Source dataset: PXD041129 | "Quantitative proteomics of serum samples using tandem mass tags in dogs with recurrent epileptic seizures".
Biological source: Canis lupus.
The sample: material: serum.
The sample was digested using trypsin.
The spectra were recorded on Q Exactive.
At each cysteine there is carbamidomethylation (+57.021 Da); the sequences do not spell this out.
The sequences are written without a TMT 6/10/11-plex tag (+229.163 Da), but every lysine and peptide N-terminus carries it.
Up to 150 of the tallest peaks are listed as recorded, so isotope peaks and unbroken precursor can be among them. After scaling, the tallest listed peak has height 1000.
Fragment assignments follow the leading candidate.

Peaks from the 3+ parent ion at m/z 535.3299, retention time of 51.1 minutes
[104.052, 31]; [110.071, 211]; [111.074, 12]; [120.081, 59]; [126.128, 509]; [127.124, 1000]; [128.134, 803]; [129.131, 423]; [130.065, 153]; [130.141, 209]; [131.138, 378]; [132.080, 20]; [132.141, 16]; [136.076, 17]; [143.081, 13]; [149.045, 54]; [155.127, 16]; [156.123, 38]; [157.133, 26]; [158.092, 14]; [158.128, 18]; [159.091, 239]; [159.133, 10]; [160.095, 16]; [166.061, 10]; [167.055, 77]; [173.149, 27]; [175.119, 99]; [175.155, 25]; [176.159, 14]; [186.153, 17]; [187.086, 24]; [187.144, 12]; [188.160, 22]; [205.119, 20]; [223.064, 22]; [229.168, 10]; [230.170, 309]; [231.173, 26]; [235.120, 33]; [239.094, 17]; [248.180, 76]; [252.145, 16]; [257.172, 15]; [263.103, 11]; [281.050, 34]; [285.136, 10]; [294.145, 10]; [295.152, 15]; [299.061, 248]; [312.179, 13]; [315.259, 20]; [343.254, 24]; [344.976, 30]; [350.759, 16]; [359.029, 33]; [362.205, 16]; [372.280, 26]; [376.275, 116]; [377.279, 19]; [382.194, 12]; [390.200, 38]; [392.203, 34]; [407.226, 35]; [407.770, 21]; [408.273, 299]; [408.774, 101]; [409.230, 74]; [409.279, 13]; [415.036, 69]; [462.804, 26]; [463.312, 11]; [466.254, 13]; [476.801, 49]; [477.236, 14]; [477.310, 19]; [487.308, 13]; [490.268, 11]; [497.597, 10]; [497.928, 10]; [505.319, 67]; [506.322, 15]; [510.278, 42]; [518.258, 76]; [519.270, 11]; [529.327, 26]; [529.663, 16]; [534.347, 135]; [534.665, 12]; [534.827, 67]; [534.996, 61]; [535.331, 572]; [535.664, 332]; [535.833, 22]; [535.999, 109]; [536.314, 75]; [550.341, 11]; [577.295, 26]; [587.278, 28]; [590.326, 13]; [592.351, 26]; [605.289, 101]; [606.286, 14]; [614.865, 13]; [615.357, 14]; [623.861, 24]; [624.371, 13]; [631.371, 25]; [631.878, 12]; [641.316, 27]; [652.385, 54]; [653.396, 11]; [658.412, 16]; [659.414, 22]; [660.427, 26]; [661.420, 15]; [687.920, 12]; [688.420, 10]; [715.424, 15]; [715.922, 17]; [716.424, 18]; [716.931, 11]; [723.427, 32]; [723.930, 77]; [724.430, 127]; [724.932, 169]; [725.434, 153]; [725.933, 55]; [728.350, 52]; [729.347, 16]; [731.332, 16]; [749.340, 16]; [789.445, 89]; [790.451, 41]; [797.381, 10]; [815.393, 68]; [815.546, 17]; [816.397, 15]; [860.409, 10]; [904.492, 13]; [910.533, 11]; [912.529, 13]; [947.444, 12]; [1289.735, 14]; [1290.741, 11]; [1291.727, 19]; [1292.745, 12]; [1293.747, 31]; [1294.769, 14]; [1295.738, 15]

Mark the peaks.
376.28 y_1 +K, 505.32 y_2 +E, 652.39 y_3 +F, 789.45 y_4 +H, 631.37 y_6++ +KD, 343.25 b_1 +I, 350.76 b_2++ +K, 815.55 b_3 +D, 408.27 b_3++, 476.80 b_4++ +H, 550.34 b_5++ +F, 614.87 b_6++ +E, 487.31 y_2-H2O, 315.26 a_1, 529.33 parent-H2O+++, 535.33 parent+++, 110.07 imm H, 120.08 imm F, 230.17 tag ion, 126.13 reporter, 127.12 reporter, 128.13 reporter, 129.13 reporter, 130.14 reporter, 131.14 reporter, 111.07 imm H iso1, 132.14 reporter iso1, 231.17 tag ion iso1, 377.28 y_1 iso1, 408.77 b_3++ iso1, 409.28 b_3++ iso2, 506.32 y_2 iso1, 529.66 parent-H2O+++ iso1, 535.66 parent+++ iso1, 536.00 parent+++ iso2, 631.88 y_6++ iso1, 790.45 y_4 iso1

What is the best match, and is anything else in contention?
- IKDHFEK [99%]
Another precursor seems to contribute: CQSWSSMTPHR (3+), giving 175.12 y_1, 312.18 y_2, 409.23 y_3, 510.28 y_4, 518.26 b_2, 605.29 b_3, 641.32 y_5, 728.35 y_6